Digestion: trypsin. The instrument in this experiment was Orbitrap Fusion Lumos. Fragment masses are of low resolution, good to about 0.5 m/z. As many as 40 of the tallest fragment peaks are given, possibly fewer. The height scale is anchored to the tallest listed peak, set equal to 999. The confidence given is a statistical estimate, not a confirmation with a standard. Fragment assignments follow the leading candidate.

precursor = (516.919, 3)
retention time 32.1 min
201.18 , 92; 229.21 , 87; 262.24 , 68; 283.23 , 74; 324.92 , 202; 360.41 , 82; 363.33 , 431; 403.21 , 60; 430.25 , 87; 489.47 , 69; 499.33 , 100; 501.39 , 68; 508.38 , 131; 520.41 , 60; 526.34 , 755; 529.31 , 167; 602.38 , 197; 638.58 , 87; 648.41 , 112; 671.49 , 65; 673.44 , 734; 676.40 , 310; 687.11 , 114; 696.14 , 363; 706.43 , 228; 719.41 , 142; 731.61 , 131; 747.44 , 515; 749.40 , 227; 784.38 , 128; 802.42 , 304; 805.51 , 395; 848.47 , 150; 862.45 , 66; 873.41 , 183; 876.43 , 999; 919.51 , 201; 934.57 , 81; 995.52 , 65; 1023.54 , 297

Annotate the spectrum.
y2 at 262.24; y3 at 363.33; b4 at 430.25; a5 at 501.39; y4-H2O at 508.38; y4 at 526.34; b5 at 529.31; y10++ at 638.58; y5 at 673.44; b6 at 676.40; y11++ at 696.14; y12++ at 731.61; b7 at 747.44; y6-H2O at 784.38; y6 at 802.42; y7 at 873.41; b8 at 876.43; a9 at 995.52; b9 at 1023.54

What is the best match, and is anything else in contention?
SADRVFAEFYTSR [99%]

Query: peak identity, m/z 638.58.
The peak at m/z 638.58 is assigned to y10++, which represents the last 10 residues (RVFAEFYTSR), charge 2+.

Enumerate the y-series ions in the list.
y2, y3, y4, y5, y6, y7, y10, y11 and y12.

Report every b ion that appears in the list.
b4, b5, b6, b7, b8 and b9.